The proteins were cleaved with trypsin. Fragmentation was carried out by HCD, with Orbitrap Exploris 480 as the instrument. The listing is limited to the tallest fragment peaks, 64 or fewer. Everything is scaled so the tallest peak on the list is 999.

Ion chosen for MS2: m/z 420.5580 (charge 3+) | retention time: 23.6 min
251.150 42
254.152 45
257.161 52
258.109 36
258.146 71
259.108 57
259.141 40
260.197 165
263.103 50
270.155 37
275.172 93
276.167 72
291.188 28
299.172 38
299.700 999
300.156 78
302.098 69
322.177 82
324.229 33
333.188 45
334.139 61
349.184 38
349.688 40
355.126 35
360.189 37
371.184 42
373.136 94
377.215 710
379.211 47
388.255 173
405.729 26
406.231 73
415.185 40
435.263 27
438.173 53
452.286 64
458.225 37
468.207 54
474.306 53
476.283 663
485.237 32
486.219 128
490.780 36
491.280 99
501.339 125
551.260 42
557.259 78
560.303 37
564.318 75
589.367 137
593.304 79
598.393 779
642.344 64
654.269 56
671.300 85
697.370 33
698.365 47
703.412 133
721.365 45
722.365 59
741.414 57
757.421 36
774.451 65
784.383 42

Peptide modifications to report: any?
Modifications to report: none.

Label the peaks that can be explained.
- 276.167: y2 +TR
- 377.215: y3 +T
- 476.283: y4 +V
- 589.367: y5 +I
- 703.412: y6 +N
- 774.451: y7 +A
- 258.109: b3 +ADA
- 373.136: b4 +D
- 486.219: b5 +L
- 557.259: b6 +A
- 671.300: b7 +N
- 784.383: b8 +I
- 259.141: y2-NH3
- 360.189: y3-NH3
- 757.421: y7-NH3
- 379.211: y7-NH3++
- 435.263: y8-H2O++
- 355.126: b4-H2O
- 468.207: b5-H2O
- 654.269: b7-NH3
- 458.225: a5
- 299.172: LAN internal
- 300.156: ADL internal
- 302.098: DAD internal
- 415.185: DADL internal

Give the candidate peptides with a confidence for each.
  ADADLANIVTTR, probability 0.99